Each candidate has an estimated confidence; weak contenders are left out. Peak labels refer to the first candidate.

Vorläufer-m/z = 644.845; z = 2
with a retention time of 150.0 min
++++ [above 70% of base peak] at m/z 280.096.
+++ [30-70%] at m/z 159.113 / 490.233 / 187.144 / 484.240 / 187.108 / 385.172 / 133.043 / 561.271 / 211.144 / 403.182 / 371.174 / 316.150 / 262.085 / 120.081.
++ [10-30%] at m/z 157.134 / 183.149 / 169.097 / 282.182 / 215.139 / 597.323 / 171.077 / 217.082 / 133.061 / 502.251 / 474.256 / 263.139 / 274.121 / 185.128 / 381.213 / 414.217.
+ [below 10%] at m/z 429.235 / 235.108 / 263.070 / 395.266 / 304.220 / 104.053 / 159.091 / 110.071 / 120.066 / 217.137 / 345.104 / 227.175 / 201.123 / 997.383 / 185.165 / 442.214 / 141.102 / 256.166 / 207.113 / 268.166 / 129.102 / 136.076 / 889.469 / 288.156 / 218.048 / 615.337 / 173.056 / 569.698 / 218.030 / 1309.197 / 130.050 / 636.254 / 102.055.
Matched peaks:
| m/z | ion |
|---|---|
| 120.066 | y1 +T |
| 280.096 | y2 +C[+57.0215] |
| 490.233 | y4 +PL |
| 561.271 | y5 +A |
| 187.108 | b2 +SV |
| 288.156 | b3 +T |
| 403.182 | b4 +D |
| 502.251 | b5 +V |
| 615.337 | b6 +I |
| 102.055 | y1-H2O |
| 262.085 | y2-H2O |
| 169.097 | b2-H2O |
| 385.172 | b4-H2O |
| 484.240 | b5-H2O |
| 597.323 | b6-H2O |
| 159.113 | a2 |
| 474.256 | a5 |
| 157.134 | internal-IA-CO |
| 183.149 | internal-PL-CO |
| 185.128 | internal-IA |
| 201.123 | internal-VT |
| 211.144 | internal-PL |
| 217.082 | internal-TD |
| 227.175 | internal-II |
| 274.121 | internal-LC[+57.0215] |
| 282.182 | internal-IAP |
| 316.150 | internal-VTD |
| 371.174 | internal-PLC[+57.0215] |
| 395.266 | internal-IIAP |
| 429.235 | internal-TDVI |
| 442.214 | internal-APLC[+57.0215] |
| 133.043 | imm(C(cam)) |
Candidates, best first: {"SVTDVIIAPLC[+57.0215]T": "very strong"}
Calculated mass: 1287.6744 Da | Matched intensity: 73% | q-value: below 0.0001 | Taxon: Homo sapiens | Neutral mass: 1287.675 Da

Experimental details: Sample from Homo sapiens. The sample: material: brain microvessels; extract: tryptic peptides (FASP). Digestion of the proteins employed trypsin. Instrument: Q Exactive HF; fragmentation: HCD.